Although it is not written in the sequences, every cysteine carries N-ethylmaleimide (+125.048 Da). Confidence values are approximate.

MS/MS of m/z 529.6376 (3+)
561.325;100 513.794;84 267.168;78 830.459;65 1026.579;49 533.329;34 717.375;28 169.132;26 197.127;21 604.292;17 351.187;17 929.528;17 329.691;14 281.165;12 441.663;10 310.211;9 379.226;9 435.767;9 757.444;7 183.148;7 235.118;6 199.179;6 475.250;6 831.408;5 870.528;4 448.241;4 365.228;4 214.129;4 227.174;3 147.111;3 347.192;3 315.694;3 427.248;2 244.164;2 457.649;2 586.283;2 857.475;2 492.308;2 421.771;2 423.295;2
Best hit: GRHPIPVLIEQAEK
Certainty: 0.99
Elemental formula: C71H119N21O20
Theoretical neutral mass: 1585.8940 Da
Error: -1.9 ppm
Share of listed intensity explained: 83%
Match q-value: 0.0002
Neutral mass: 1585.891 Da
Stretches of unproven order: G1-R2, A12-E13
Interpreted peaks:
561.325	b5+
513.794	y9++
830.459	y7+
1026.579	y9+
533.329	a5+
717.375	y6+
169.132	int. PV-CO
197.127	int. PV
604.292	y5+
351.187	b3+
929.528	y8+
329.691	b6++
281.165	b5++
310.211	int. IPV
379.226	b7++
435.767	b8++
757.444	b7+
235.118	int. HP
199.179	int. LI-CO
475.250	y4+
870.528	b8+
448.241	b4+
214.129	b2+
227.174	int. LI
147.111	y1+
347.192	y3+
586.283	y5-H2O+
492.308	b9++
423.295	int. IPVL

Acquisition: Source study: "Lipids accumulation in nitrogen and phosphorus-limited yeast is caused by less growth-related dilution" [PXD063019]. Organisms in this study: Yarrowia lipolytica and Rhodotorula toruloides. Experimental condition: strain: IFO0880; material: cells; method: label-free data-dependent acquisition, Orbitrap Fusion Lumos. Proteins were subjected to digestion with trypsin. Fragmentation mode: HCD.